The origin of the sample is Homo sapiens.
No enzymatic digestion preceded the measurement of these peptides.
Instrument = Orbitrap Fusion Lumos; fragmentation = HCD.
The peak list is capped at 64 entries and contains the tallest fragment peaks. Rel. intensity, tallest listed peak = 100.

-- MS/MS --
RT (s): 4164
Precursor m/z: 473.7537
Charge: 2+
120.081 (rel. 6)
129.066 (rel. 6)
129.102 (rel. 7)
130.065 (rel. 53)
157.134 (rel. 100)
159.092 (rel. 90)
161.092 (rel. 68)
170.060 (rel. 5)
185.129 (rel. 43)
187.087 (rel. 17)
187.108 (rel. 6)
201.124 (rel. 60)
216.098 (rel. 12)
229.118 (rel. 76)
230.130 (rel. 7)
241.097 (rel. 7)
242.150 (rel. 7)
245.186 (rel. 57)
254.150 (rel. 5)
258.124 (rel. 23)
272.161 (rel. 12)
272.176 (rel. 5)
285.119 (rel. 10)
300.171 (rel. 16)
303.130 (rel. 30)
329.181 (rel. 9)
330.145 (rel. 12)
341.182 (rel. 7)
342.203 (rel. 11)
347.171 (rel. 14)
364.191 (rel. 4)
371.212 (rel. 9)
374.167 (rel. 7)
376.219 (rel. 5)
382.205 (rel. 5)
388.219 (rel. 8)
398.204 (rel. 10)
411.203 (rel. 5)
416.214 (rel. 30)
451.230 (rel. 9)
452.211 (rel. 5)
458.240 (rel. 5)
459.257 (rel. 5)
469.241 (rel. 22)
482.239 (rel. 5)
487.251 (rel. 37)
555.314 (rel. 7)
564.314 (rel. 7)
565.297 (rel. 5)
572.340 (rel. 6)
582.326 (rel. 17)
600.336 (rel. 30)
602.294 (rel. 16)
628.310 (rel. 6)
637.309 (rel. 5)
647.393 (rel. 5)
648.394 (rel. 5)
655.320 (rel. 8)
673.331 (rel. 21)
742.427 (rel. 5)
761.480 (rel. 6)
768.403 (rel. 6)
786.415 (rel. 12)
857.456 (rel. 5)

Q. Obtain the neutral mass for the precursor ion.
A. Taking the proton mass 1.00728 off the m/z and then multiplying by 2 gives 945.493 Da.

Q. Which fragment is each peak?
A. a2 = 157.13, imm W = 159.09, y2 = 161.09, b2 = 185.13, LS internal = 201.12, SQ internal = 216.10, WA-CO internal = 230.13, QI internal = 242.15, b3-H2O = 254.15, WA internal = 258.12, b3 = 272.16, IW-CO internal = 272.18, SSQ-H2O internal = 285.12, IW internal = 300.17, SSQ internal = 303.13, SQI internal = 329.18, b4-H2O = 341.18, y3 = 347.17, LSSQ internal = 416.21, a5 = 459.26, b5-H2O = 469.24, b5 = 487.25, a6 = 572.34, b6-H2O = 582.33, b6 = 600.34, b7-H2O = 768.40, b7 = 786.42, b8 = 857.46

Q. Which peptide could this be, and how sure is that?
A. ALSSQIWAA - 99%

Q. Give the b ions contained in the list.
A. b2, b3, b5, b6, b7 and b8.

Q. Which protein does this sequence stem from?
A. Hepcidin (HAMP, P81172), residues 2 to 10.

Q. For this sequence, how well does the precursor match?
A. From the calculated m/z, 473.7533, an error of +0.9 ppm follows.